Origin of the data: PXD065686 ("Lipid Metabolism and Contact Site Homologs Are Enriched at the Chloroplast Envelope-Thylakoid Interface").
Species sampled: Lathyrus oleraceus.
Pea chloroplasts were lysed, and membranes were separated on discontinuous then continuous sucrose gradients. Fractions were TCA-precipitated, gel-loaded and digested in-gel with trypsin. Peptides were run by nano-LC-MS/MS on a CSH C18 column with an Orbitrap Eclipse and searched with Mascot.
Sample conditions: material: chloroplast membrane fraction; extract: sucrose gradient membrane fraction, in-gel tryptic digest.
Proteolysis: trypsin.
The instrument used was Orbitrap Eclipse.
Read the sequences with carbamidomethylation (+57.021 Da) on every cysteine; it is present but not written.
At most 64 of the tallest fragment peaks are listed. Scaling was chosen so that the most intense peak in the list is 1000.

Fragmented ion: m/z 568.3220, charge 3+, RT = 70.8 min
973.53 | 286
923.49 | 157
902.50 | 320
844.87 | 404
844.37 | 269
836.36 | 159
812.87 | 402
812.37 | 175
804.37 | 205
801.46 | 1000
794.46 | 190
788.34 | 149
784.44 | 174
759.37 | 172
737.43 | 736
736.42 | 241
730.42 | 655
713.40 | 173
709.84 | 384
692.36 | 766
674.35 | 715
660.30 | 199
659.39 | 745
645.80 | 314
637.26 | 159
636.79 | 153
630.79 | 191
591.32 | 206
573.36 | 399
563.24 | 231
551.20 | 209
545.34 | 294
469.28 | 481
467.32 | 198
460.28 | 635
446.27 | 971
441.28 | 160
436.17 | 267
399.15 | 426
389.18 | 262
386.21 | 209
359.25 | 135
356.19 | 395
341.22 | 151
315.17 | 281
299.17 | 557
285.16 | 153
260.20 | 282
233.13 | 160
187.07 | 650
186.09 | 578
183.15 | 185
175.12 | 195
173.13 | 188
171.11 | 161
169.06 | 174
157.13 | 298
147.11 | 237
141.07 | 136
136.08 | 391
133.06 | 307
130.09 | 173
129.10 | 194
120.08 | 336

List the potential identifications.
KDYLATPIAANVSLAR 99%

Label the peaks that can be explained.
175.12 -> y1+ | 359.25 -> y3+ | 446.27 -> y4+ | 545.34 -> y5+ | 659.39 -> y6+ | 730.42 -> y7+ | 801.46 -> y8+ | 591.32 -> b5+ | 692.36 -> b6+ | 902.50 -> b8+ | 973.53 -> b9+ | 713.40 -> y7-NH3+ | 784.44 -> y8-NH3+ | 389.18 -> b3-H2O+ | 674.35 -> b6-H2O+ | 386.21 -> b7-H2O++ | 285.16 -> internal-ANV | 356.19 -> internal-AANV | 136.08 -> imm Y

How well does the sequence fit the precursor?
Theory gives m/z 568.3211; the error is then +1.6 ppm.

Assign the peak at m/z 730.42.
m/z 730.42 = y7+; the last 7 residues (ANVSLAR), charge 1+.